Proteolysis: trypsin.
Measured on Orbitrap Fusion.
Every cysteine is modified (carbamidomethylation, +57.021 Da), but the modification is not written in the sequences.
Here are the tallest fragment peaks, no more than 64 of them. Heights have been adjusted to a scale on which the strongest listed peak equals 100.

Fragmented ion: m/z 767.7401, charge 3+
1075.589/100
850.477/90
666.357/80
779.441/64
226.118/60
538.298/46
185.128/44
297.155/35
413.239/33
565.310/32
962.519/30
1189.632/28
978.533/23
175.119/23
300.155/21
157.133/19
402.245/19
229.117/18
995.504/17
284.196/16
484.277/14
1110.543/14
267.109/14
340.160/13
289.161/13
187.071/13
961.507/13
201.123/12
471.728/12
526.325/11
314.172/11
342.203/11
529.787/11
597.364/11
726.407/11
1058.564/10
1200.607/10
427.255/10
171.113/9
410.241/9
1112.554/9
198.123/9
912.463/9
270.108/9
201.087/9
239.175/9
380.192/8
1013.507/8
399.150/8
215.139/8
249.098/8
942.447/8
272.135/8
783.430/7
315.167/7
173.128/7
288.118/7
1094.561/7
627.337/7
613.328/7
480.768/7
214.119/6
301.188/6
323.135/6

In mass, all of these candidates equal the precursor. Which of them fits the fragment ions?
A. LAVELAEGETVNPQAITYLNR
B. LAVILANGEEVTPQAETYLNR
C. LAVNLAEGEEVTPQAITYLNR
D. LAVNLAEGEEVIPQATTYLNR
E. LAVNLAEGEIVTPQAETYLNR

Candidate A. The b and y ions that match come to 21 for A, 8 for B, 13 for C, 8 for D and 8 for E.

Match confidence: 0.99
Peaks accounted for: a2+ = 157.133 | int(AV) = 171.113 | int(TV-CO) = 173.128 | y1+ = 175.119 | b2+ = 185.128 | int(EG) = 187.071 | int(PQ-CO) = 198.123 | int(AE) = 201.087 | int(TV) = 201.123 | int(VN) = 214.119 | int(IT) = 215.139 | int(PQ) = 226.118 | int(VE) = 229.117 | int(GET-H2O) = 270.108 | y2-NH3+ = 272.135 | b3+ = 284.196 | int(GET) = 288.118 | y2+ = 289.161 | int(PQA) = 297.155 | int(AVE) = 300.155 | int(ELA) = 314.172 | int(TVN) = 315.167 | int(NPQ) = 340.160 | int(VEL) = 342.203 | y3+ = 402.245 | int(PQAI) = 410.241 | b4+ = 413.239 | y8-H2O++ = 480.768 | b5+ = 526.325 | y9-NH3++ = 529.787 | y9++ = 538.298 | y4+ = 565.310 | b6+ = 597.364 | y5+ = 666.357 | b7+ = 726.407 | y6+ = 779.441 | b8+ = 783.430 | y7+ = 850.477 | b9+ = 912.463 | y8-NH3+ = 961.507 | y8+ = 978.533 | b10-H2O+ = 995.504 | b10+ = 1013.507 | y9-NH3+ = 1058.564 | y9+ = 1075.589 | y20++ = 1094.561 | y10+ = 1189.632